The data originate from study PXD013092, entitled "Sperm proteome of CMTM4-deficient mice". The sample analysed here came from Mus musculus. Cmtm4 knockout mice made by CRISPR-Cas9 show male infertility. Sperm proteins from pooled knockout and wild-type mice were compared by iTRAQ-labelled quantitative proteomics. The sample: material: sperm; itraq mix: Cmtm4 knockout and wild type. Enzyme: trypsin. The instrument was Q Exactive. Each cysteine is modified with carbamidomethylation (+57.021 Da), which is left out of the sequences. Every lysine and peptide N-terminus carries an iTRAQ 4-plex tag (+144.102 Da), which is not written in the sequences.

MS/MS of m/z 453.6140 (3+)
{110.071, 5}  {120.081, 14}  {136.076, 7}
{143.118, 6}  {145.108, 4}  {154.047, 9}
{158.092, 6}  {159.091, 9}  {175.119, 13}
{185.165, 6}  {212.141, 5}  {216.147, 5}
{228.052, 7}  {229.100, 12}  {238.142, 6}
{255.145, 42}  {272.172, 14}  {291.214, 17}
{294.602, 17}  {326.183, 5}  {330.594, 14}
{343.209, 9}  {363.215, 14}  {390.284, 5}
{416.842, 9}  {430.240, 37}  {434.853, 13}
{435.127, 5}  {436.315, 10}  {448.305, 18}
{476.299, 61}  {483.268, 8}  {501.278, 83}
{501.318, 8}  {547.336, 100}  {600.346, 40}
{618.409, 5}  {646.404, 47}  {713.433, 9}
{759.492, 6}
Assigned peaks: y1+ at 175.12 | y2+ at 272.17 | y3+ at 343.21 | y4+ at 430.24 | y5+ at 501.28 | y6+ at 600.35 | y7+ at 713.43 | b1+ at 216.15 | b2+ at 363.22 | b3+ at 476.30 | b4+ at 547.34 | b5+ at 646.40 | b6+ at 759.49 | y1-NH3+ at 158.09 | y2-NH3+ at 255.15 | y3-NH3+ at 326.18 | y5-H2O+ at 483.27 | a3+ at 448.31 | a5+ at 618.41 | imm(F) at 120.08 | intact tag at 145.11
Top candidate: AFLAVLVASAPR
Conf.: 0.99
PTMs: only the fixed ones
Chemical formula: C61[13C]3H107N16[15N]O15
Monoisotopic mass: 1357.8204 Da
Mass error: -0.1 ppm
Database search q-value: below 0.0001
Protein's organism: Mus musculus
Stretches of unproven order: none